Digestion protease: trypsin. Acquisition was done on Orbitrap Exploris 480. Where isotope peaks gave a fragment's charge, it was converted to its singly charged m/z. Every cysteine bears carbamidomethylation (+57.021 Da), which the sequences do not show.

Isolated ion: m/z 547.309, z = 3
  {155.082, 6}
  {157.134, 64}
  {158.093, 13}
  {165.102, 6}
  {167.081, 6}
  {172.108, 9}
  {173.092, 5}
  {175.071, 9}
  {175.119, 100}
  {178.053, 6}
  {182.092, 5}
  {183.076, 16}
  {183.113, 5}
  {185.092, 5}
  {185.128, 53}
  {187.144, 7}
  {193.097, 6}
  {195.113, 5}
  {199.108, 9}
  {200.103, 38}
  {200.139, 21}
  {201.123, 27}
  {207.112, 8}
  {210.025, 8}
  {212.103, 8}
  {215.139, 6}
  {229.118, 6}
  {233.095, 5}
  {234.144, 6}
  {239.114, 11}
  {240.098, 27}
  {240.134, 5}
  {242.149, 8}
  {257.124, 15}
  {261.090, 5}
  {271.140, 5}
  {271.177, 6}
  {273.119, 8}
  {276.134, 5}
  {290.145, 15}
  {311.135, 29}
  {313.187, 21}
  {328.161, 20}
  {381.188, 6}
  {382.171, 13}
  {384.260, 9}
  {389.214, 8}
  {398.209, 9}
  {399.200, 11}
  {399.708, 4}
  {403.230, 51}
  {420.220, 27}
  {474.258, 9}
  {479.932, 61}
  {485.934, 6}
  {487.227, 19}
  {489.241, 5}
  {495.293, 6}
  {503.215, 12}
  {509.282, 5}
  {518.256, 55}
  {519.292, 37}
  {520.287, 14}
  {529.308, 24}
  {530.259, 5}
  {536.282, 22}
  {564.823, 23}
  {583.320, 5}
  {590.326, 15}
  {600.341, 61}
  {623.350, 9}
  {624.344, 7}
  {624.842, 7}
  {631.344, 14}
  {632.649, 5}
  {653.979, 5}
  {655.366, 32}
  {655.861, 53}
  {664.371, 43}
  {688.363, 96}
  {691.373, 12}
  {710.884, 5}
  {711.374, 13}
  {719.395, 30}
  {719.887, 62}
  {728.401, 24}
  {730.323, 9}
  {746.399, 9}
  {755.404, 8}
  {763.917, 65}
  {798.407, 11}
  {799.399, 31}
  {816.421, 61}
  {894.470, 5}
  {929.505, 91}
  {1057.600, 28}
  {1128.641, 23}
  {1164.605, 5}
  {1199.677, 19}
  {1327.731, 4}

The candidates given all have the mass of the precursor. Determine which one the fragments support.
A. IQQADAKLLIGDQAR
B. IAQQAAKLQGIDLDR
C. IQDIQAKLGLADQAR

Answer: B, IAQQAAKLQGIDLDR.

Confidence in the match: very high, 99%
Ion assignments: 157.134 is a2, 158.093 is y1-NH3, 172.108 is int AQ-CO, 175.119 is y1, 185.128 is b2, 200.103 is int AQ, 200.139 is int AK, 201.123 is int ID-CO, 229.118 is int ID, 242.149 is int LQ, 257.124 is int QQ, 271.140 is int QAA, 271.177 is int AAK, 273.119 is y2-NH3, 290.145 is y2, 313.187 is b3, 328.161 is int AQQ, 384.260 is int AAKL, 399.200 is int AQQA, 399.708 is y7-H2O²⁺, 403.230 is y3, 485.934 is y13³⁺, 518.256 is y4, 529.308 is y9²⁺, 564.823 is y10²⁺, 583.320 is b6, 600.341 is y11²⁺, 631.344 is y5, 655.366 is y12-H2O²⁺, 655.861 is y12-NH3²⁺, 664.371 is y12²⁺, 688.363 is y6, 719.395 is y13-H2O²⁺, 719.887 is y13-NH3²⁺, 728.401 is y13²⁺, 755.404 is y14-NH3²⁺, 763.917 is y14²⁺, 798.407 is y7-H2O, 799.399 is y7-NH3, 816.421 is y7, 929.505 is y8, 1057.600 is y9, 1128.641 is y10, 1199.677 is y11, 1327.731 is y12